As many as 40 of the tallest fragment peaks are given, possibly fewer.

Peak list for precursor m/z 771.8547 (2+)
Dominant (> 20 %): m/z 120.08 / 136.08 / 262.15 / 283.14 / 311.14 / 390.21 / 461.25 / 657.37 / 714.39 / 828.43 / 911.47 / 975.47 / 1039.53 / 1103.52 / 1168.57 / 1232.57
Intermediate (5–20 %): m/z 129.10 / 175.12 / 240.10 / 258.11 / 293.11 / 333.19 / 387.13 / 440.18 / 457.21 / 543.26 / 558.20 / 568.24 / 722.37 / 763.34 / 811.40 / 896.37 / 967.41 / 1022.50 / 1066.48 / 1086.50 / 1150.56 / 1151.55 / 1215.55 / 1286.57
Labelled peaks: imm. F = 120.08, imm. Y = 136.08, y1 = 175.12, y2 = 262.15, a2 = 283.14, YE internal = 293.11, b2 = 311.14, y3 = 333.19, y4 = 390.21, b3 = 440.18, y5 = 461.25, y11-H2O++ = 543.26, b4 = 568.24, y7 = 657.37, y8 = 714.39, parent-NH3++ = 763.34, y9-NH3 = 811.40, y9 = 828.43, y10-CH4SO = 911.47, y10 = 975.47, y11-CH4SO = 1039.53, y11-NH3 = 1086.50, y11 = 1103.52, y12-CH4SO = 1168.57, y12-NH3 = 1215.55, y12 = 1232.57
First choice: FYEQM[Oxidation]NGPVAGASR
P(correct): 0.99
Mods: oxidation on M5 | Elemental formula: C66H99N19O22S | Calculated mass: 1541.6933 Da | Precursor mass error: +1.0 ppm | Cleavages seen: 11 of 13 | Protein: Elongation factor 1-delta (EEF1D, P29692) | Protein's organism: Homo sapiens
Likely also present: QEGYVASSSEAEMR, charge 2, m/z 772.34; its peaks: b2 = 258.11, y8 = 896.37, y9 = 967.41, y10 = 1066.48, y12 = 1286.57

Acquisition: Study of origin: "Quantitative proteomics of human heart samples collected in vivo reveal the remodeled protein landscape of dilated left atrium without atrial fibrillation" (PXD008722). Source organism: Homo sapiens. Digest: trypsin. MS instrument: Q Exactive | fragmentation: HCD.